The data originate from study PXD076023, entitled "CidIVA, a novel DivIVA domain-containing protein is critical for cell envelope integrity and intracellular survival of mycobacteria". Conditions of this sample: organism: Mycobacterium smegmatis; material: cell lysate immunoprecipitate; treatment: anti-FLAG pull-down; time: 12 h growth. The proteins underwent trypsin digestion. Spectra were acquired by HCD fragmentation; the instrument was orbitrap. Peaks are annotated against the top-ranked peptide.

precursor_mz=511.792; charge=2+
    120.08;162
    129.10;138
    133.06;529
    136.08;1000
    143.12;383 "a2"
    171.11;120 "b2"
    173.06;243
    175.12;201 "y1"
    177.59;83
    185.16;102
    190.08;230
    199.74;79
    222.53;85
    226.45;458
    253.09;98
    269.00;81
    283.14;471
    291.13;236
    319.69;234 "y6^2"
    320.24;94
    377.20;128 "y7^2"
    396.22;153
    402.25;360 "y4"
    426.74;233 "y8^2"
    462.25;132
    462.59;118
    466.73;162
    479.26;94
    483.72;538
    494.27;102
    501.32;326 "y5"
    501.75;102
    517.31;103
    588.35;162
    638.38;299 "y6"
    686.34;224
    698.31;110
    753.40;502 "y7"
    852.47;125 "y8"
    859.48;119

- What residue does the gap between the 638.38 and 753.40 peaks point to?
  The residue matching the gap of 115.02 is aspartate (D), residue mass 115.03.

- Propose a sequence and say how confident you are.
  GLVDHVGGLR - 99%

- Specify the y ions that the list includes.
  y1, y4, y5, y6, y7 and y8.

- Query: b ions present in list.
  b2.

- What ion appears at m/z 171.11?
  The ion at m/z 171.11 is b2, corresponding to the first 2 residues (GL), charge 1+.

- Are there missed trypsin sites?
  There are none.